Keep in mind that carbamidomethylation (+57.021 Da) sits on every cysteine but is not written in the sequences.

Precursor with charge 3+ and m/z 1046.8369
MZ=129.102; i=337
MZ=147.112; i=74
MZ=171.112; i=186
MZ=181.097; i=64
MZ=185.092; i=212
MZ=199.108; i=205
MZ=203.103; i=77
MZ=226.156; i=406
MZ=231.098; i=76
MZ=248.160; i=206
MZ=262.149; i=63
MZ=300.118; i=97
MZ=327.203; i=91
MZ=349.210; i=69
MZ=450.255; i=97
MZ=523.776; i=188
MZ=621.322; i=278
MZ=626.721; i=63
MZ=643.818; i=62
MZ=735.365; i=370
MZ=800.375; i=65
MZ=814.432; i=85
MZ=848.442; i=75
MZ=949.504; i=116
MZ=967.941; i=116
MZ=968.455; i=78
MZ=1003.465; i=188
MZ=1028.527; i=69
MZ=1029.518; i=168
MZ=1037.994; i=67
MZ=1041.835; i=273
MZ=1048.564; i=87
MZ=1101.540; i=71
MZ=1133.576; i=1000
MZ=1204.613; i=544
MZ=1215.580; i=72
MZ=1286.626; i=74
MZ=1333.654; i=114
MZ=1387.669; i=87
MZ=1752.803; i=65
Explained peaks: y1 147.112; y2 248.160; y3 349.210; y4 450.255; y6 621.322; y7 735.365; y8 848.442; y9 949.504; y10²⁺ 523.776; y11 1133.576; y12 1204.613; y13 1333.654; b2 199.108; b3 327.203; b8 814.432; b11 1101.540; b12 1215.580; b13 1286.626; b13²⁺ 643.818; b14 1387.669; b19²⁺ 967.941; b20²⁺ 1003.465; y1-H2O 129.102; y10-H2O 1028.527; y10-NH3 1029.518; b2-H2O 181.097; b16-H2O²⁺ 800.375; a2 171.112; int(SP) 185.092; int(TT) 203.103; int(PK) 226.156; int(TE) 231.098
Top hit: TPKPTSTTTGENATTESTEASPTLNGNTTTK
Certainty: confident, 99%
Theoretical neutral mass: 3137.4848 Da
Mass error: +1.3 ppm
Share of listed intensity explained: 88%
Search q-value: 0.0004
Source protein: RNA-binding region RNP-1 domain-containing protein (DDB_G0284167, Q54Q30)
Stretches of unproven order: T1-P2, P4-T8, T9-E11, T15-T18, G26-N27

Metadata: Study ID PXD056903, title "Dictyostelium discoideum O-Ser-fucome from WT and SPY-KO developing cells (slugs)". Sample organism: Dictyostelium discoideum. The digestion used trypsin. Fragmentation: HCD; instrument: Q Exactive Plus.